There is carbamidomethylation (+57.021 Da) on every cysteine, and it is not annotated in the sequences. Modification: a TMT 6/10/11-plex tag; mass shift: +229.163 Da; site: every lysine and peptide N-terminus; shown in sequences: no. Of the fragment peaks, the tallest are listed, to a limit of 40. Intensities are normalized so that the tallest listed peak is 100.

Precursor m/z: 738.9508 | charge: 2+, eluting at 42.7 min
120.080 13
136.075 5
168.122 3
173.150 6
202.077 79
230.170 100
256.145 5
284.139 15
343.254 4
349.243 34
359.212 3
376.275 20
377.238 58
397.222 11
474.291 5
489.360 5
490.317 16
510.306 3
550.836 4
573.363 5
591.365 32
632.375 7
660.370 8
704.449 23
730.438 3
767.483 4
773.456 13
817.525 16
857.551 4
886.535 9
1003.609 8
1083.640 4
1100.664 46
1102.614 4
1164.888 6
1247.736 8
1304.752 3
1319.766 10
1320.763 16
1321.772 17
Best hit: FPWLITNK (99%)
PTMs: only the fixed ones
Chemical formula: C67[13C]8H115N13[15N]2O15
Calculated mass: 1475.8906 Da
Mass error: -2.4 ppm
Intensity explained: 71%
Backbone bonds with an ion: 7 of 7
Precursor neutral mass: 1475.887 Da
Residues whose order the peaks leave open: none
Matched peaks:
* 120.080 = imm. F
* 230.170 = tag ion
* 256.145 = int(PW-28)
* 284.139 = int(PW)
* 349.243 = a1
* 376.275 = y1
* 377.238 = b1
* 397.222 = int(PWL)
* 474.291 = b2
* 490.317 = y2
* 510.306 = int(PWLI)
* 550.836 = y7^2+
* 591.365 = y3
* 632.375 = a3
* 660.370 = b3
* 704.449 = y4
* 730.438 = p-17^2+
* 773.456 = b4
* 817.525 = y5
* 886.535 = b5
* 1003.609 = y6
* 1100.664 = y7

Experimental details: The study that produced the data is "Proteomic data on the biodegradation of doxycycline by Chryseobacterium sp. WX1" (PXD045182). The sample derives from Chryseobacterium sp. P567. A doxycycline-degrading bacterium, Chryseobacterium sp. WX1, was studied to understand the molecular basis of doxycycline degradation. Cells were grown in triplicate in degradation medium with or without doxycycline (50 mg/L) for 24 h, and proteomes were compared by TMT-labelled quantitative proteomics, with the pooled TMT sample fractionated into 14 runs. The digesting enzyme was trypsin. Spectra were acquired by HCD fragmentation; the instrument was Orbitrap Exploris 480.